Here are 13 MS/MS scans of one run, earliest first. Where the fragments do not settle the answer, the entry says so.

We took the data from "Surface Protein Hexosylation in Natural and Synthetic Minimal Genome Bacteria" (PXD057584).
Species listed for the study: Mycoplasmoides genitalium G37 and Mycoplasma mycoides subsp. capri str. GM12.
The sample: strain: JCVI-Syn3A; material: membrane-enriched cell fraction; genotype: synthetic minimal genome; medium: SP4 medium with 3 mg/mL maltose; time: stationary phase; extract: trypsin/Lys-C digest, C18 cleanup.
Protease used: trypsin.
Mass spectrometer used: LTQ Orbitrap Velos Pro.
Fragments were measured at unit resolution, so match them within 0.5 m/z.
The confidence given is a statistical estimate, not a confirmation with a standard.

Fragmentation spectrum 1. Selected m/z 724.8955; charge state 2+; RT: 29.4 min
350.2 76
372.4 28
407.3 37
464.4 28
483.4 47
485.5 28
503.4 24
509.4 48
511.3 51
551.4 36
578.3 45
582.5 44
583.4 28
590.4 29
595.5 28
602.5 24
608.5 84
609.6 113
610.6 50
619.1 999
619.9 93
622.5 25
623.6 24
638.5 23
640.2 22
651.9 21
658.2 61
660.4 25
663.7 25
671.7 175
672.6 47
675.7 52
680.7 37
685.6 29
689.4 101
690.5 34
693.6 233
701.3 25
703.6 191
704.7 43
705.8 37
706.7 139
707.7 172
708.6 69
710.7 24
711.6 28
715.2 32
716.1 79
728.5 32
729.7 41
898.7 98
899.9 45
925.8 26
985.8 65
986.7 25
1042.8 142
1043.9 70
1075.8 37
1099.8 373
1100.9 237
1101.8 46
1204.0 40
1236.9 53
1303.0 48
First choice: VLHGGSGIPQEQVK
Confidence in the match: confident, 99%
Also possible: none in contention
Interpreted peaks:
350.2 76 ?
372.4 28 ?
407.3 37 ?
464.4 28 b5
483.4 47 ?
485.5 28 y4-H2O
503.4 24 y4
509.4 48 ?
511.3 51 ?
551.4 36 b6
578.3 45 ?
582.5 44 ?
583.4 28 ?
590.4 29 b7-H2O
595.5 28 ?
602.5 24 ?
608.5 84 b7
609.6 113 ?
610.6 50 ?
619.1 999 y12 2+
619.9 93 ?
622.5 25 ?
623.6 24 ?
638.5 23 ?
640.2 22 ?
651.9 21 ?
658.2 61 ?
660.4 25 ?
663.7 25 ?
671.7 175 ?
672.6 47 ?
675.7 52 ?
680.7 37 ?
685.6 29 ?
689.4 101 ?
690.5 34 ?
693.6 233 a8
701.3 25 ?
703.6 191 b8-H2O
704.7 43 b8-H2O 13C
705.8 37 ?
706.7 139 ?
707.7 172 ?
708.6 69 ?
710.7 24 ?
711.6 28 y6-NH3
715.2 32 ?
716.1 79 prec-H2O 2+
728.5 32 y6
729.7 41 ?
898.7 98 y8
899.9 45 y8 13C
925.8 26 ?
985.8 65 y9
986.7 25 y9 13C
1042.8 142 y10
1043.9 70 y10 13C
1075.8 37 b11
1099.8 373 y11
1100.9 237 y11 13C
1101.8 46 ?
1204.0 40 ?
1236.9 53 y12
1303.0 48 ?

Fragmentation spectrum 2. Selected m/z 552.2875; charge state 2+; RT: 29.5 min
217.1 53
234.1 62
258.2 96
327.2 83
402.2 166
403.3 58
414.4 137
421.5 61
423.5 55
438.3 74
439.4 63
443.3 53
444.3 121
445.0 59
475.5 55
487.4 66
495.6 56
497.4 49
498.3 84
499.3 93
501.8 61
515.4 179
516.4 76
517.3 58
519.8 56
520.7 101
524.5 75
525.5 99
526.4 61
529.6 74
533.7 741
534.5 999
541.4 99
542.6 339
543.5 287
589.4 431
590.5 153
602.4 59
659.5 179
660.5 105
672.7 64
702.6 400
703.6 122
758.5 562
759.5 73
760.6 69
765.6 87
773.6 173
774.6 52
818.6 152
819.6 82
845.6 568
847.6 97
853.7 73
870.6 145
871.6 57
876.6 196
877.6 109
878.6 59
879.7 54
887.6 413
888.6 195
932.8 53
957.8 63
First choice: SQ[Deamidated]NAINQISK
Confidence in the match: confident, 98%
Also possible: none in contention
Interpreted peaks:
217.1 53 ?
234.1 62 ?
258.2 96 ?
327.2 83 ?
402.2 166 b4
403.3 58 b4 13C
414.4 137 ?
421.5 61 ?
423.5 55 ?
438.3 74 ?
439.4 63 ?
443.3 53 ?
444.3 121 y8 2+
445.0 59 ?
475.5 55 y4
487.4 66 a5
495.6 56 ?
497.4 49 b5-H2O
498.3 84 b5-NH3
499.3 93 ?
501.8 61 ?
515.4 179 b5
516.4 76 b5 13C
517.3 58 ?
519.8 56 ?
520.7 101 ?
524.5 75 ?
525.5 99 ?
526.4 61 ?
529.6 74 ?
533.7 741 ?
534.5 999 ?
541.4 99 ?
542.6 339 ?
543.5 287 ?
589.4 431 y5
590.5 153 y5 13C
602.4 59 ?
659.5 179 ?
660.5 105 ?
672.7 64 ?
702.6 400 y6
703.6 122 y6 13C
758.5 562 ?
759.5 73 ?
760.6 69 ?
765.6 87 ?
773.6 173 y7
774.6 52 y7 13C
818.6 152 ?
819.6 82 ?
845.6 568 ?
847.6 97 ?
853.7 73 ?
870.6 145 b8 or y8-NH3
871.6 57 ?
876.6 196 ?
877.6 109 ?
878.6 59 ?
879.7 54 ?
887.6 413 y8
888.6 195 y8 13C
932.8 53 ?
957.8 63 ?

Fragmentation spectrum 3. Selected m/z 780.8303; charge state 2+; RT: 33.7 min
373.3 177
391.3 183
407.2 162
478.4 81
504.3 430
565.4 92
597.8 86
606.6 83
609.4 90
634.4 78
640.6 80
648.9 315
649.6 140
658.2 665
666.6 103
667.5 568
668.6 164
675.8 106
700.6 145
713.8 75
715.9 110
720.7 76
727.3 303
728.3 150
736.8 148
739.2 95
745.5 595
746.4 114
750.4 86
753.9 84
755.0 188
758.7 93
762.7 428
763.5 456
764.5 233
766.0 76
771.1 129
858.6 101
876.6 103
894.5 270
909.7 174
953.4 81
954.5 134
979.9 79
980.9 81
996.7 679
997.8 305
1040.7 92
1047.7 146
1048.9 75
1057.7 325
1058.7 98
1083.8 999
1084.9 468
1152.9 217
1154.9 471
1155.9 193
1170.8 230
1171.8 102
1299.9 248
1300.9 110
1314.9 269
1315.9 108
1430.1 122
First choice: MDC[Carbamidomethyl]ASSELYLEDK
Confidence in the match: confident, 99%
Also possible: none in contention
Interpreted peaks:
373.3 177 ?
391.3 183 y3
407.2 162 b3
478.4 81 b4
504.3 430 y4
565.4 92 b5
597.8 86 ?
606.6 83 ?
609.4 90 ?
634.4 78 b6-H2O
640.6 80 ?
648.9 315 ?
649.6 140 ?
658.2 665 y11 2+
666.6 103 ?
667.5 568 y5
668.6 164 y5 13C
675.8 106 ?
700.6 145 ?
713.8 75 ?
715.9 110 ?
720.7 76 ?
727.3 303 ?
728.3 150 ?
736.8 148 ?
739.2 95 ?
745.5 595 ?
746.4 114 ?
750.4 86 ?
753.9 84 ?
755.0 188 ?
758.7 93 ?
762.7 428 ?
763.5 456 b7-H2O
764.5 233 b7-H2O 13C
766.0 76 ?
771.1 129 ?
858.6 101 ?
876.6 103 b8-H2O
894.5 270 b8
909.7 174 y7
953.4 81 ?
954.5 134 ?
979.9 79 y8-NH3
980.9 81 ?
996.7 679 y8
997.8 305 y8 13C
1040.7 92 ?
1047.7 146 ?
1048.9 75 ?
1057.7 325 b9
1058.7 98 b9 13C
1083.8 999 y9
1084.9 468 y9 13C
1152.9 217 ?
1154.9 471 y10
1155.9 193 y10 13C
1170.8 230 b10
1171.8 102 b10 13C
1299.9 248 b11
1300.9 110 b11 13C
1314.9 269 y11
1315.9 108 y11 13C
1430.1 122 y12

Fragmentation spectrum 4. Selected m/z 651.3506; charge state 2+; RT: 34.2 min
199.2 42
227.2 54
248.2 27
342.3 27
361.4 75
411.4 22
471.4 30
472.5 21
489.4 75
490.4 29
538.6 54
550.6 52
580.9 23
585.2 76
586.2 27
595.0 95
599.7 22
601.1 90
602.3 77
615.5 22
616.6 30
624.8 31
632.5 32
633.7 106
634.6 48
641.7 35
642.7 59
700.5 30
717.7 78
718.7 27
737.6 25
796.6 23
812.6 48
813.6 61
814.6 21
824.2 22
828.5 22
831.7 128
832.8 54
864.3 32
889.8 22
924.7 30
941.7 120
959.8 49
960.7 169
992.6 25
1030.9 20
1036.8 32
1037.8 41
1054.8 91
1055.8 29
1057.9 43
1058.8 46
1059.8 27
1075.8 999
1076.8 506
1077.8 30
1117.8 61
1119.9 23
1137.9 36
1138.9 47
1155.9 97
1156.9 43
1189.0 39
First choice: IIDENN[Deamidated]LQLTK
Confidence in the match: likely, 70%
Also possible: IIDEN[Deamidated]NLQLTK (unlikely, 25%)
Positional isomers that this scan does not fully resolve.
Interpreted peaks (top candidate):
199.2 42 ?
227.2 54 b2
248.2 27 y2
342.3 27 b3
361.4 75 y3
411.4 22 ?
471.4 30 ?
472.5 21 ?
489.4 75 y4
490.4 29 y4 13C
538.6 54 ?
550.6 52 ?
580.9 23 ?
585.2 76 ?
586.2 27 ?
595.0 95 y10 2+
599.7 22 ?
601.1 90 ?
602.3 77 ?
615.5 22 ?
616.6 30 ?
624.8 31 ?
632.5 32 ?
633.7 106 ?
634.6 48 ?
641.7 35 ?
642.7 59 ?
700.5 30 ?
717.7 78 y6
718.7 27 y6 13C
737.6 25 ?
796.6 23 b7-NH3
812.6 48 ?
813.6 61 ?
814.6 21 ?
824.2 22 ?
828.5 22 ?
831.7 128 y7
832.8 54 y7 13C
864.3 32 ?
889.8 22 ?
924.7 30 b8-NH3
941.7 120 b8
959.8 49 ?
960.7 169 y8
992.6 25 ?
1030.9 20 ?
1036.8 32 b9-H2O
1037.8 41 b9-NH3
1054.8 91 b9
1055.8 29 b9 13C
1057.9 43 ?
1058.8 46 y9-NH3
1059.8 27 y9-NH3 13C
1075.8 999 y9
1076.8 506 y9 13C
1077.8 30 ?
1117.8 61 ?
1119.9 23 ?
1137.9 36 b10-H2O
1138.9 47 b10-NH3
1155.9 97 b10
1156.9 43 b10 13C
1189.0 39 ?

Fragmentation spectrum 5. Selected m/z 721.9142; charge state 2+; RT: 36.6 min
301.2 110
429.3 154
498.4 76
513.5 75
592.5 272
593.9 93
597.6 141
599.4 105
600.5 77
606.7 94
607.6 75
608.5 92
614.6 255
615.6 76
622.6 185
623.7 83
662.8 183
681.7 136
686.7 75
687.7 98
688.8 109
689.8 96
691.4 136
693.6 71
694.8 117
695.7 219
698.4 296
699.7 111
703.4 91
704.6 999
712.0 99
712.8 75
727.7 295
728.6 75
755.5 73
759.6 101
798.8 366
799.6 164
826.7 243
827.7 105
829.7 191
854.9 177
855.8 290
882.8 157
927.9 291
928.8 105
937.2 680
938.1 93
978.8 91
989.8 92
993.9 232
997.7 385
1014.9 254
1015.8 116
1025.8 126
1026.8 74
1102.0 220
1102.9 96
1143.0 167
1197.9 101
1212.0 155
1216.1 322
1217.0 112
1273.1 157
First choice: [Carbamidomethyl]-IGNSSTVLTLVGPK
Confidence in the match: likely, 75%
Also possible: none in contention
Interpreted peaks:
301.2 110 ?
429.3 154 b4
498.4 76 b5-H2O
513.5 75 y5
592.5 272 ?
593.9 93 ?
597.6 141 y6-NH3
599.4 105 ?
600.5 77 ?
606.7 94 ?
607.6 75 ?
608.5 92 ?
614.6 255 y6
615.6 76 y6 13C
622.6 185 ?
623.7 83 ?
662.8 183 ?
681.7 136 ?
686.7 75 ?
687.7 98 ?
688.8 109 ?
689.8 96 ?
691.4 136 ?
693.6 71 ?
694.8 117 ?
695.7 219 ?
698.4 296 ?
699.7 111 b7-NH3
703.4 91 ?
704.6 999 ?
712.0 99 ?
712.8 75 ?
727.7 295 y7
728.6 75 y7 13C
755.5 73 ?
759.6 101 ?
798.8 366 ?
799.6 164 ?
826.7 243 y8
827.7 105 y8 13C
829.7 191 b8
854.9 177 ?
855.8 290 ?
882.8 157 ?
927.9 291 y9
928.8 105 y9 13C
937.2 680 ?
938.1 93 ?
978.8 91 ?
989.8 92 ?
993.9 232 ?
997.7 385 ?
1014.9 254 y10
1015.8 116 y10 13C
1025.8 126 b10-H2O
1026.8 74 ?
1102.0 220 y11
1102.9 96 y11 13C
1143.0 167 b11
1197.9 101 ?
1212.0 155 ?
1216.1 322 y12
1217.0 112 y12 13C
1273.1 157 y13

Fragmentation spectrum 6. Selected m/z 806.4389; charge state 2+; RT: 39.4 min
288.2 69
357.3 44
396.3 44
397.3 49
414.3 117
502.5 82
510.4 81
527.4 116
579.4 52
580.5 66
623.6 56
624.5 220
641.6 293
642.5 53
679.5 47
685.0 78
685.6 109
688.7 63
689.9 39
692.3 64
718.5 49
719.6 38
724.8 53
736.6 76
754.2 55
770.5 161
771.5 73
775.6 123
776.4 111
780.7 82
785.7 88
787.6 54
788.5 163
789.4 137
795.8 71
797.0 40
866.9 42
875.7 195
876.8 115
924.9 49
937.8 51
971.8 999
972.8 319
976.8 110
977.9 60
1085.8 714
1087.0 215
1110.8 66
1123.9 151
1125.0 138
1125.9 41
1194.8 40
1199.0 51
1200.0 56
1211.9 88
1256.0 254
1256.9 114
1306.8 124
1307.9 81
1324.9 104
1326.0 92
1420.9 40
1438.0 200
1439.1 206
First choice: [Carbamidomethyl]-ADLGLNPVSDATLIR
Confidence in the match: possible, 45%
Also possible: AD[Carbamidomethyl]LGLNPVSDATLIR (unlikely, 25%)
Positional isomers that this scan does not fully resolve.
Interpreted peaks (top candidate):
288.2 69 y2
357.3 44 b3
396.3 44 b4-H2O
397.3 49 ?
414.3 117 b4
502.5 82 y4
510.4 81 ?
527.4 116 b5
579.4 52 ?
580.5 66 ?
623.6 56 b6-H2O
624.5 220 b6-NH3
641.6 293 b6
642.5 53 b6 13C
679.5 47 ?
685.0 78 ?
685.6 109 ?
688.7 63 y6
689.9 39 ?
692.3 64 ?
718.5 49 ?
719.6 38 ?
724.8 53 ?
736.6 76 ?
754.2 55 ?
770.5 161 ?
771.5 73 ?
775.6 123 y7
776.4 111 ?
780.7 82 ?
785.7 88 ?
787.6 54 ?
788.5 163 ?
789.4 137 ?
795.8 71 ?
797.0 40 ?
866.9 42 ?
875.7 195 ?
876.8 115 ?
924.9 49 ?
937.8 51 ?
971.8 999 y9
972.8 319 y9 13C
976.8 110 ?
977.9 60 ?
1085.8 714 y10
1087.0 215 y10 13C
1110.8 66 b11
1123.9 151 ?
1125.0 138 ?
1125.9 41 ?
1194.8 40 b12-NH3
1199.0 51 y11
1200.0 56 ?
1211.9 88 b12
1256.0 254 y12
1256.9 114 y12 13C
1306.8 124 b13-H2O
1307.9 81 ?
1324.9 104 b13
1326.0 92 b13 13C
1420.9 40 b14-NH3
1438.0 200 b14
1439.1 206 b14 13C

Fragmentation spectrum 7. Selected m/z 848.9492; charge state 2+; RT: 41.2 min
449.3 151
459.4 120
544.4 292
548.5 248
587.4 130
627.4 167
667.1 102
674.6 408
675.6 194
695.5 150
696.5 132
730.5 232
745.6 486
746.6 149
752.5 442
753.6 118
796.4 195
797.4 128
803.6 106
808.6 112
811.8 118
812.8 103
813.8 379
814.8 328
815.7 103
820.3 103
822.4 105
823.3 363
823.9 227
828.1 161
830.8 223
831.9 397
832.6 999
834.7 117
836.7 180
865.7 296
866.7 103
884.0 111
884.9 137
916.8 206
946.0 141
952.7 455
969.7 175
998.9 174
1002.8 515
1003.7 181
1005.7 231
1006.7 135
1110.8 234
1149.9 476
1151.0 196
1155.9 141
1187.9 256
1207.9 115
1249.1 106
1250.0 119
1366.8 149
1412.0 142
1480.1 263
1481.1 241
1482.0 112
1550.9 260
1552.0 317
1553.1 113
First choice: [Carbamidomethyl]-DIYVFGLSASQQLAK
Confidence in the match: likely, 75%
Also possible: none in contention
Interpreted peaks:
449.3 151 b3
459.4 120 y4
544.4 292 ?
548.5 248 b4
587.4 130 y5
627.4 167 ?
667.1 102 ?
674.6 408 y6
675.6 194 y6 13C
695.5 150 b5
696.5 132 ?
730.5 232 ?
745.6 486 y7
746.6 149 y7 13C
752.5 442 b6
753.6 118 b6 13C
796.4 195 ?
797.4 128 ?
803.6 106 ?
808.6 112 ?
811.8 118 ?
812.8 103 ?
813.8 379 ?
814.8 328 ?
815.7 103 ?
820.3 103 ?
822.4 105 ?
823.3 363 ?
823.9 227 ?
828.1 161 ?
830.8 223 ?
831.9 397 ?
832.6 999 y8
834.7 117 ?
836.7 180 ?
865.7 296 b7
866.7 103 b7 13C
884.0 111 ?
884.9 137 ?
916.8 206 ?
946.0 141 ?
952.7 455 b8
969.7 175 ?
998.9 174 ?
1002.8 515 y10
1003.7 181 y10 13C
1005.7 231 b9-H2O
1006.7 135 b9-H2O 13C
1110.8 234 b10
1149.9 476 y11
1151.0 196 y11 13C
1155.9 141 ?
1187.9 256 ?
1207.9 115 ?
1249.1 106 ?
1250.0 119 ?
1366.8 149 b12
1412.0 142 y13
1480.1 263 b13
1481.1 241 b13 13C
1482.0 112 ?
1550.9 260 b14
1552.0 317 ?
1553.1 113 ?

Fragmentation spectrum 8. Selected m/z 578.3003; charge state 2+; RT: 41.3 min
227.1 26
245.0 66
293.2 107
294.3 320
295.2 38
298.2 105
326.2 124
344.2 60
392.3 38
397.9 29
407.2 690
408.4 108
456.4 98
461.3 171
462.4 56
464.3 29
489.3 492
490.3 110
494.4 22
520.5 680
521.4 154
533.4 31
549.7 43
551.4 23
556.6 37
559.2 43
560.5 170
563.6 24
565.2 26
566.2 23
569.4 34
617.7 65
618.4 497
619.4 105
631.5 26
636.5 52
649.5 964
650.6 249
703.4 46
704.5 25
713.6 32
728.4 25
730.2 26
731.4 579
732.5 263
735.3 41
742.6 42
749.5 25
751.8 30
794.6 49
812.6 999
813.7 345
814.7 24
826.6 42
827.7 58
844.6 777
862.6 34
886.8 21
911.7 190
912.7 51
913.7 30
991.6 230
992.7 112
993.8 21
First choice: EDVYEIIFK
Confidence in the match: confident, 99%
Also possible: none in contention
Interpreted peaks:
227.1 26 b2-H2O
245.0 66 ?
293.2 107 ?
294.3 320 y2
295.2 38 ?
298.2 105 ?
326.2 124 b3-H2O
344.2 60 b3
392.3 38 ?
397.9 29 ?
407.2 690 y3 or y6 2+
408.4 108 ?
456.4 98 y7 2+
461.3 171 ?
462.4 56 ?
464.3 29 ?
489.3 492 b4-H2O
490.3 110 b4-H2O 13C
494.4 22 ?
520.5 680 y4
521.4 154 y4 13C
533.4 31 ?
549.7 43 ?
551.4 23 ?
556.6 37 ?
559.2 43 ?
560.5 170 ?
563.6 24 ?
565.2 26 ?
566.2 23 ?
569.4 34 prec-H2O 2+
617.7 65 ?
618.4 497 b5-H2O
619.4 105 b5-H2O 13C
631.5 26 y5-H2O
636.5 52 ?
649.5 964 y5
650.6 249 y5 13C
703.4 46 ?
704.5 25 ?
713.6 32 ?
728.4 25 ?
730.2 26 ?
731.4 579 b6-H2O
732.5 263 b6-H2O 13C
735.3 41 ?
742.6 42 ?
749.5 25 b6
751.8 30 ?
794.6 49 y6-H2O
812.6 999 y6
813.7 345 y6 13C
814.7 24 ?
826.6 42 ?
827.7 58 ?
844.6 777 b7-H2O
862.6 34 b7
886.8 21 ?
911.7 190 y7
912.7 51 y7 13C
913.7 30 ?
991.6 230 b8-H2O
992.7 112 b8-H2O 13C
993.8 21 ?

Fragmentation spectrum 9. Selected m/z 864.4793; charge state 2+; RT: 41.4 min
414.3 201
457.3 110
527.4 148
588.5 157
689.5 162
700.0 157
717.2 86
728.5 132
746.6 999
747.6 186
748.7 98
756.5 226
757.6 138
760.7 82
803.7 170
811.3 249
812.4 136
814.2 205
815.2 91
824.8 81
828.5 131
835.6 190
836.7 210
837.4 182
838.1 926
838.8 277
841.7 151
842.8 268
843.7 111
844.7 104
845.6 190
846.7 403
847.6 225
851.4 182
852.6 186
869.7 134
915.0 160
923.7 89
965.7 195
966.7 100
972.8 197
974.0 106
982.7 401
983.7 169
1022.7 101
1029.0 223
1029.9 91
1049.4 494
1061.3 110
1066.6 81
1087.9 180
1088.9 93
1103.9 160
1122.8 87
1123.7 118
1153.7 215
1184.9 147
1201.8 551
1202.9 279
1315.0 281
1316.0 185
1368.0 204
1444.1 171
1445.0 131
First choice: [Carbamidomethyl]-LNEINDLLGTNLTIK
Confidence in the match: likely, 70%
Also possible: none in contention
Interpreted peaks:
414.3 201 b3
457.3 110 ?
527.4 148 b4
588.5 157 y5
689.5 162 y6
700.0 157 ?
717.2 86 ?
728.5 132 a6 or y7-H2O
746.6 999 y7
747.6 186 y7 13C
748.7 98 ?
756.5 226 b6
757.6 138 b6 13C
760.7 82 ?
803.7 170 ?
811.3 249 ?
812.4 136 ?
814.2 205 ?
815.2 91 ?
824.8 81 ?
828.5 131 ?
835.6 190 ?
836.7 210 ?
837.4 182 ?
838.1 926 ?
838.8 277 ?
841.7 151 y8-H2O
842.8 268 ?
843.7 111 ?
844.7 104 ?
845.6 190 ?
846.7 403 ?
847.6 225 ?
851.4 182 ?
852.6 186 b7-NH3
869.7 134 b7
915.0 160 ?
923.7 89 ?
965.7 195 b8-NH3
966.7 100 b8-NH3 13C
972.8 197 y9
974.0 106 ?
982.7 401 b8
983.7 169 b8 13C
1022.7 101 b9-NH3
1029.0 223 ?
1029.9 91 ?
1049.4 494 ?
1061.3 110 ?
1066.6 81 ?
1087.9 180 ?
1088.9 93 ?
1103.9 160 ?
1122.8 87 b10-H2O
1123.7 118 b10-NH3
1153.7 215 ?
1184.9 147 ?
1201.8 551 y11
1202.9 279 y11 13C
1315.0 281 y12
1316.0 185 y12 13C
1368.0 204 ?
1444.1 171 ?
1445.0 131 ?

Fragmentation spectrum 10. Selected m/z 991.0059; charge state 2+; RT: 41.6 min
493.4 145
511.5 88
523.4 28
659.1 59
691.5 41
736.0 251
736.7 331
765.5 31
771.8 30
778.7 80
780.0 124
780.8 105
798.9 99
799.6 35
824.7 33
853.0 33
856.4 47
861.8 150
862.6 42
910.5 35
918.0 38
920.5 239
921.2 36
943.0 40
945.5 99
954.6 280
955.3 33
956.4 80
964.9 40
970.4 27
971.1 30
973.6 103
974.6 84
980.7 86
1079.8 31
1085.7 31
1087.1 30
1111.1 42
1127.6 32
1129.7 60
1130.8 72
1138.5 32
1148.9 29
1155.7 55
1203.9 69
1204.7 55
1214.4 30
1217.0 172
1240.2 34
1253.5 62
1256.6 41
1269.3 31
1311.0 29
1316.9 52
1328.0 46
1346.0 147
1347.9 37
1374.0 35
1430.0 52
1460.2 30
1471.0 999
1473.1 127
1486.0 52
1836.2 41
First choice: [Carbamidomethyl]-NVDHIEHVSDLLEYLK
Confidence in the match: possible, 60%
Also possible: none in contention
Interpreted peaks:
493.4 145 ?
511.5 88 ?
523.4 28 b4
659.1 59 ?
691.5 41 ?
736.0 251 ?
736.7 331 ?
765.5 31 b6
771.8 30 ?
778.7 80 y6
780.0 124 b13 2+
780.8 105 ?
798.9 99 y13 2+
799.6 35 ?
824.7 33 ?
853.0 33 ?
856.4 47 y14 2+
861.8 150 b14 2+
862.6 42 ?
910.5 35 ?
918.0 38 ?
920.5 239 ?
921.2 36 ?
943.0 40 ?
945.5 99 ?
954.6 280 ?
955.3 33 ?
956.4 80 ?
964.9 40 ?
970.4 27 ?
971.1 30 ?
973.6 103 a8
974.6 84 ?
980.7 86 y8
1079.8 31 y9
1085.7 31 ?
1087.1 30 ?
1111.1 42 ?
1127.6 32 ?
1129.7 60 ?
1130.8 72 ?
1138.5 32 ?
1148.9 29 ?
1155.7 55 ?
1203.9 69 b10
1204.7 55 b10 13C
1214.4 30 ?
1217.0 172 y10
1240.2 34 ?
1253.5 62 ?
1256.6 41 ?
1269.3 31 ?
1311.0 29 ?
1316.9 52 b11
1328.0 46 y11-H2O
1346.0 147 y11
1347.9 37 ?
1374.0 35 ?
1430.0 52 b12
1460.2 30 ?
1471.0 999 ?
1473.1 127 ?
1486.0 52 ?
1836.2 41 ?

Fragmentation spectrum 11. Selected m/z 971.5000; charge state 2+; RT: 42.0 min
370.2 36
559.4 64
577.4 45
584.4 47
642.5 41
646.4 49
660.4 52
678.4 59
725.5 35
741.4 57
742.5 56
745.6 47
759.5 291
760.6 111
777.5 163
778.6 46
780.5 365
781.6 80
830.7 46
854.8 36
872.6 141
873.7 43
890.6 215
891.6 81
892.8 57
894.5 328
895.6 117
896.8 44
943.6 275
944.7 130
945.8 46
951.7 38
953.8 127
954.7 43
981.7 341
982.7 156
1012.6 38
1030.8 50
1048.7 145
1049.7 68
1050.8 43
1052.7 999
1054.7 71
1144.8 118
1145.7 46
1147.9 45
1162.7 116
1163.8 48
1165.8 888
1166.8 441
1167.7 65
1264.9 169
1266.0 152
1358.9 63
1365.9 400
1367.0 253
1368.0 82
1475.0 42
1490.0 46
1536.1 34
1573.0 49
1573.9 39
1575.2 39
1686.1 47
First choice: SGFDGITVIASNPVDVITH
Confidence in the match: confident, 99%
Also possible: none in contention
Interpreted peaks:
370.2 36 ?
559.4 64 b6-H2O
577.4 45 b6
584.4 47 y5
642.5 41 ?
646.4 49 ?
660.4 52 b7-H2O
678.4 59 b7
725.5 35 ?
741.4 57 ?
742.5 56 ?
745.6 47 ?
759.5 291 b8-H2O
760.6 111 b8-H2O 13C
777.5 163 b8
778.6 46 b8 13C
780.5 365 y7
781.6 80 y7 13C
830.7 46 ?
854.8 36 ?
872.6 141 b9-H2O
873.7 43 b9-H2O 13C
890.6 215 b9
891.6 81 b9 13C
892.8 57 ?
894.5 328 y8
895.6 117 y8 13C
896.8 44 ?
943.6 275 b10-H2O
944.7 130 b10-H2O 13C
945.8 46 ?
951.7 38 ?
953.8 127 ?
954.7 43 ?
981.7 341 y9
982.7 156 y9 13C
1012.6 38 ?
1030.8 50 b11-H2O
1048.7 145 b11
1049.7 68 b11 13C
1050.8 43 ?
1052.7 999 y10
1054.7 71 ?
1144.8 118 b12-H2O
1145.7 46 ?
1147.9 45 ?
1162.7 116 b12
1163.8 48 b12 13C
1165.8 888 y11
1166.8 441 y11 13C
1167.7 65 ?
1264.9 169 y12
1266.0 152 y12 13C
1358.9 63 b14
1365.9 400 y13
1367.0 253 y13 13C
1368.0 82 ?
1475.0 42 ?
1490.0 46 ?
1536.1 34 y15
1573.0 49 b16
1573.9 39 b16 13C
1575.2 39 ?
1686.1 47 b17

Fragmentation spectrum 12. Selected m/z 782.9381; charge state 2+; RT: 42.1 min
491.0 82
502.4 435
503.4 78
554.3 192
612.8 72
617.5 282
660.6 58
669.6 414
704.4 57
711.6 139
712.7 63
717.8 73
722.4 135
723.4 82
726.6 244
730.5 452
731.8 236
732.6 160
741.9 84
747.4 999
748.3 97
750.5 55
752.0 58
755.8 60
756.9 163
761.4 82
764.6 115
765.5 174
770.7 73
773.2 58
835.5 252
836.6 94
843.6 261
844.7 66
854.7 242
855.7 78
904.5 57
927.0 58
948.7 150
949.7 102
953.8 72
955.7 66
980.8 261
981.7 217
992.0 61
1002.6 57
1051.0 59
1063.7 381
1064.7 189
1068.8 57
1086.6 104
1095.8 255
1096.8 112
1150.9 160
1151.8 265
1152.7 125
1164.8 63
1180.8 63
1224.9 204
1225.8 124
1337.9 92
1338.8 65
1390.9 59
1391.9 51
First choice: INIEDHLIDTILR
Confidence in the match: confident, 99%
Also possible: none in contention
Interpreted peaks:
491.0 82 y8 2+
502.4 435 y4
503.4 78 y4 13C
554.3 192 ?
612.8 72 ?
617.5 282 y5
660.6 58 ?
669.6 414 y11 2+
704.4 57 b6-H2O
711.6 139 ?
712.7 63 ?
717.8 73 ?
722.4 135 b6
723.4 82 b6 13C
726.6 244 y12 2+
730.5 452 y6
731.8 236 ?
732.6 160 ?
741.9 84 ?
747.4 999 ?
748.3 97 ?
750.5 55 ?
752.0 58 ?
755.8 60 ?
756.9 163 ?
761.4 82 ?
764.6 115 ?
765.5 174 ?
770.7 73 ?
773.2 58 ?
835.5 252 b7
836.6 94 b7 13C
843.6 261 y7
844.7 66 y7 13C
854.7 242 ?
855.7 78 ?
904.5 57 ?
927.0 58 ?
948.7 150 b8
949.7 102 b8 13C
953.8 72 ?
955.7 66 ?
980.8 261 y8
981.7 217 ?
992.0 61 ?
1002.6 57 ?
1051.0 59 ?
1063.7 381 b9
1064.7 189 b9 13C
1068.8 57 ?
1086.6 104 ?
1095.8 255 y9
1096.8 112 y9 13C
1150.9 160 ?
1151.8 265 ?
1152.7 125 ?
1164.8 63 b10
1180.8 63 ?
1224.9 204 y10
1225.8 124 y10 13C
1337.9 92 y11
1338.8 65 y11 13C
1390.9 59 b12
1391.9 51 b12 13C

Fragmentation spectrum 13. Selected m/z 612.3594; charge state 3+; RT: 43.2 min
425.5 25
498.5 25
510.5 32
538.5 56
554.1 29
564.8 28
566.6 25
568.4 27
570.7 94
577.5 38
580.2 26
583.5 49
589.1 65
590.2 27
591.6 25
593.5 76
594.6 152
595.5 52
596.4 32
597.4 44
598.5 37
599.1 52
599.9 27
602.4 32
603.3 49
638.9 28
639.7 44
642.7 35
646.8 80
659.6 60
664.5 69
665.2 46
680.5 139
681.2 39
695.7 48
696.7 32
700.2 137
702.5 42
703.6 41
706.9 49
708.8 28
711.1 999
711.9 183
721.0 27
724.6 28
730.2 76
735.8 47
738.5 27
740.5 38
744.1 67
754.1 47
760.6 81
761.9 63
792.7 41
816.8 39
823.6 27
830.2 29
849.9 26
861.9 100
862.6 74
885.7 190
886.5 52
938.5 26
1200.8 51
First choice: none found